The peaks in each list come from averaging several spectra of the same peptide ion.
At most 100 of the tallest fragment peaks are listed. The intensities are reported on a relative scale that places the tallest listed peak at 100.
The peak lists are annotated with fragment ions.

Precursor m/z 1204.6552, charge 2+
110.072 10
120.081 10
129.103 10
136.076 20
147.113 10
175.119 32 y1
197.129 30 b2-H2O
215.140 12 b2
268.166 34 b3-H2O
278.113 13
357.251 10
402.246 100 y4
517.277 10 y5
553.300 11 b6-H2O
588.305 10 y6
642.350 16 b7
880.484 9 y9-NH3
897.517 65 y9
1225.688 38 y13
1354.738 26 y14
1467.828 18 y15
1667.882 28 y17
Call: ITAVADAVEALEGTGIPVIADGGIR
Confidence: 0.90
Modifications: none
Elemental formula: C105H178N28O36
Calculated mass: 2407.2959 Da
Matched intensity: 84%
Source protein: Inosine-5'-monophosphate dehydrogenase (guaB, P0ADG7)
Organism: Escherichia coli

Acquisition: Sample from Escherichia coli. Precursor fragmentation: HCD.